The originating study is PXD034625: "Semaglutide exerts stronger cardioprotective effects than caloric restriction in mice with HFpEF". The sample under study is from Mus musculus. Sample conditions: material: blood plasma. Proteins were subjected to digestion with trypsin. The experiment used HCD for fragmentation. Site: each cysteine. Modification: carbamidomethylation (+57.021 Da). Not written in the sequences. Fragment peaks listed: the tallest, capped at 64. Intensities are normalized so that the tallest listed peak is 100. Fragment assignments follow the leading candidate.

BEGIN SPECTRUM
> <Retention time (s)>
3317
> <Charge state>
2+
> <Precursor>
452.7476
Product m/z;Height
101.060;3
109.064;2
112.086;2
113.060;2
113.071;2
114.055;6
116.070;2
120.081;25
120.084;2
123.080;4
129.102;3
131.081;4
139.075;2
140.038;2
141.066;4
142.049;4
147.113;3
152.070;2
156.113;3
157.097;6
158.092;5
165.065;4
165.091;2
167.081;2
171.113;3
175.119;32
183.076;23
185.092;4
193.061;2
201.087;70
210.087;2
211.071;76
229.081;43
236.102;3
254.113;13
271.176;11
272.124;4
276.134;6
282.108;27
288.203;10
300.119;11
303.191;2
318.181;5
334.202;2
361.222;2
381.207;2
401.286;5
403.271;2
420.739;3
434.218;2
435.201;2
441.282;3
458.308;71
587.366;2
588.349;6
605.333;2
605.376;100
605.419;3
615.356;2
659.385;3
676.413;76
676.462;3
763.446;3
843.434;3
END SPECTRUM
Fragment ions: 175.119 y1, 288.203 y2, 401.286 y3, 458.308 y4, 605.376 y5, 303.191 y5++, 676.413 y6, 763.446 y7, 142.049 b1, 229.081 b2, 300.119 b3, 158.092 y1-NH3, 271.176 y2-NH3, 441.282 y4-NH3, 588.349 y5-NH3, 659.385 y6-NH3, 211.071 b2-H2O, 282.108 b3-H2O, 114.055 a1, 201.087 a2, 272.124 a3, 171.113 int GL, 276.134 int AFG, 318.181 int FGL, 112.086 imm(R-NH3), 120.081 imm(F)
Possible sequences:
#1 (+26)-DSAFGLLR | fairly confident
Share of listed intensity explained: 82%
Cleavages seen: 7 of 7
Protein's organism: Mus musculus
Precursor neutral mass: 903.481 Da
Order not shown by the fragments: none